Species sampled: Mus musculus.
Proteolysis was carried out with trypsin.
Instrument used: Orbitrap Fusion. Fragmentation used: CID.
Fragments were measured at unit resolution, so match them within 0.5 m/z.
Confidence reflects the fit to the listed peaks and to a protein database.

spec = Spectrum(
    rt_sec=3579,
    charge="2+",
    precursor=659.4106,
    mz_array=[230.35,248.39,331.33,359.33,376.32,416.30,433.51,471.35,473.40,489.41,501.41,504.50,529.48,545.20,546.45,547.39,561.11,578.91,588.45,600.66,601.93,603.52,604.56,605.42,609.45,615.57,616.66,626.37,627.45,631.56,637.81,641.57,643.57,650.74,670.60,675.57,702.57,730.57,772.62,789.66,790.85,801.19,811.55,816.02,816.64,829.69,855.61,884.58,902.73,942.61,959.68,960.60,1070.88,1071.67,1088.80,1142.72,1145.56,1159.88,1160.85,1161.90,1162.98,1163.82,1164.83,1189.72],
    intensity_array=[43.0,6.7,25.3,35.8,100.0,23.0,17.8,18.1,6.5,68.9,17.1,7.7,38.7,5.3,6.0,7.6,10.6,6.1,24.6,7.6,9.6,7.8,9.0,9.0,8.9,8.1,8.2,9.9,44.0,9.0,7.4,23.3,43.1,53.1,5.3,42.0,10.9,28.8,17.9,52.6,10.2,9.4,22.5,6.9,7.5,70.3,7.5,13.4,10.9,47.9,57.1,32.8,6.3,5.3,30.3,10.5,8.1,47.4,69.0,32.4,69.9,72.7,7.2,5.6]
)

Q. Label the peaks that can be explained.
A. 331.33 (a1), 359.33 (b1), 376.32 (y1), 416.30 (b2), 471.35 (y2-18 or y7-18^2+), 489.41 (y2), 501.41 (a3), 529.48 (b3), 588.45 (y3), 626.37 (b4-17), 643.57 (b4), 650.74 (p-18^2+), 675.57 (y4), 730.57 (b5), 772.62 (y5-17), 789.66 (y5), 790.85 (y5 M+1), 811.55 (b6-18), 829.69 (b6), 884.58 (y6-18), 902.73 (y6), 942.61 (b7), 959.68 (y7), 960.60 (y7 M+1)

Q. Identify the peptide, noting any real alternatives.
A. [TMT6plex]-EGLNSVIK[TMT6plex]
Match confidence: confident, 99%
Next best: -

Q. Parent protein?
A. Tropomodulin-1 (Tmod1, P49813), residues 159 to 166.

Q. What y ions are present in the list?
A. y1, y2, y3, y4, y5, y6 and y7.

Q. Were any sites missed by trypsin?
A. No missed sites.